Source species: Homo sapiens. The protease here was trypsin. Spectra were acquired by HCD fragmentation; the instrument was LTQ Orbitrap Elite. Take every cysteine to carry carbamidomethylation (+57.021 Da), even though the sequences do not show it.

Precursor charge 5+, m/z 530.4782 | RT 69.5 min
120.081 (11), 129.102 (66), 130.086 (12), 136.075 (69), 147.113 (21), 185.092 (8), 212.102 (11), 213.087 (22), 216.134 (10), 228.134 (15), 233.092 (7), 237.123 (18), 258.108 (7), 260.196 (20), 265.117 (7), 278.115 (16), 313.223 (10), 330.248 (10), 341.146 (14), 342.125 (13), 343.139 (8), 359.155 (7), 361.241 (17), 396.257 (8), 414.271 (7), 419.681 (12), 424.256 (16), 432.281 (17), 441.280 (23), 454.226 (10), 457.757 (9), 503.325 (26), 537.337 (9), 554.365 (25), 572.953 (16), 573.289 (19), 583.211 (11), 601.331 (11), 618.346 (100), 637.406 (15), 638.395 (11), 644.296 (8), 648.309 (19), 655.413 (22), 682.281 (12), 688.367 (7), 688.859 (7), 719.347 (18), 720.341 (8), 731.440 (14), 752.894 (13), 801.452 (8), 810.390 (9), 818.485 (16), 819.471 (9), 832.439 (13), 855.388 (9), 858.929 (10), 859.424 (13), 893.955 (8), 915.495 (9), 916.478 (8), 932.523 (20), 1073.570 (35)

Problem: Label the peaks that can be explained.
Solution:
* 147.113 = y_1+
* 260.196 = y_2+
* 361.241 = y_3+
* 432.281 = y_4+
* 503.325 = y_5+
* 618.346 = y_6+
* 731.440 = y_7+
* 1073.570 = y_10+
* 601.331 = y_11++
* 688.367 = y_13++
* 752.894 = y_14++
* 810.390 = y_15++
* 858.929 = y_16++
* 572.953 = y_16+++
* 313.223 = b_3+
* 441.280 = b_4+
* 554.365 = b_5+
* 655.413 = b_6+
* 818.485 = b_7+
* 932.523 = b_8+
* 893.955 = b_16++
* 129.102 = y_1-H2O+
* 130.086 = y_1-NH3+
* 414.271 = y_4-H2O+
* 424.256 = b_4-NH3+
* 537.337 = b_5-NH3+
* 637.406 = b_6-H2O+
* 638.395 = b_6-NH3+
* 801.452 = b_7-NH3+
* 915.495 = b_8-NH3+
* 457.757 = b_8-H2O++
* 185.092 = int PD-CO
* 212.102 = int NP
* 213.087 = int PD
* 216.134 = int SK
* 237.123 = int TY-CO
* 258.108 = int DAA
* 265.117 = int TY
* 278.115 = int YN
* 359.155 = int DAAT
* 136.075 = immonium Y
* 573.289 = y_16+++ 13C
* 859.424 = y_16++ 13C

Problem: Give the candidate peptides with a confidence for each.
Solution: KAIQLTYNPDESSKPNMIDAATLK
Est. probability: 0.99

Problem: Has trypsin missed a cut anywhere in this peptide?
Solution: n = 1; after K1.

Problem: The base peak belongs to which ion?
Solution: mz=618.346; ion=y_6+; description=the last 6 residues (DAATLK), charge 1+

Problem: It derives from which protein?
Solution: Fibrinogen gamma chain (FGG, P02679), residues 88 to 111.